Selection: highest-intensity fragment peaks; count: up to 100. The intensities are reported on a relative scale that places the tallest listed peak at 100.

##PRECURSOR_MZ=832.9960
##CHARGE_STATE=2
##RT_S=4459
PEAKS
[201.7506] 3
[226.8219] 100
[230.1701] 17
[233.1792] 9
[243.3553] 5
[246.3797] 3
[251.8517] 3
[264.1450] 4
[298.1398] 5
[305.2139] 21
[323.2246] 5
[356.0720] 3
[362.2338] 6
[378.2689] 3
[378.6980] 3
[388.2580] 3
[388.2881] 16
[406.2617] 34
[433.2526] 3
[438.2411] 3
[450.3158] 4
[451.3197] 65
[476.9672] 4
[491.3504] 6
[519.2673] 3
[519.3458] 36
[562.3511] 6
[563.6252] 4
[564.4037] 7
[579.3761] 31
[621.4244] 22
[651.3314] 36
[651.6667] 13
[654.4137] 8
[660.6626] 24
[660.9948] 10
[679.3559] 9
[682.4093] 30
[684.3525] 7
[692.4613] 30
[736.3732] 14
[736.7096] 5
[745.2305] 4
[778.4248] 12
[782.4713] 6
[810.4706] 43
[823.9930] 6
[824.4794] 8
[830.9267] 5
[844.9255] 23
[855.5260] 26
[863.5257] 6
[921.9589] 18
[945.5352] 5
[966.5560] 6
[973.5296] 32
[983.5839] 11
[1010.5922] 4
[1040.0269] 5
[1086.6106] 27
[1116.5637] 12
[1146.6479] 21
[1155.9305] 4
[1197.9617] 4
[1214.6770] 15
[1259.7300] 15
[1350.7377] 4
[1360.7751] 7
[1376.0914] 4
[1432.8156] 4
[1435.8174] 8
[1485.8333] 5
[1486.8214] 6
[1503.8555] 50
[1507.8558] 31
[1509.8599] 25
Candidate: [+304.2071]-TIYQYLQK[+304.2071] [99%]
Calculated mass: 1663.9794 Da
Precursor mass error: -1.2 ppm
Matched intensity: 45%
Backbone bonds with an ion: 7 of 7
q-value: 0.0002
Annotated peaks:
ion	m/z
y1	451.3197
b4	810.4706
b2	519.3458
b1	406.2617
b5	973.5296
y2	579.3761
b3	682.4093
y3	692.4613
b6	1086.6106
y4	855.5260
y6	1146.6479
intact tag	305.2139
y7	1259.7300
b7	1214.6770
y5	983.5839
p-NH3++	824.4794
a3	654.4137
a2	491.3504
y2-NH3	562.3511
a4	782.4713
y5-NH3	966.5560
p-H2O++	823.9930
a5	945.5352
a1	378.2689

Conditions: For digestion, trypsin was used. Acquisition instrument: Orbitrap Fusion Lumos.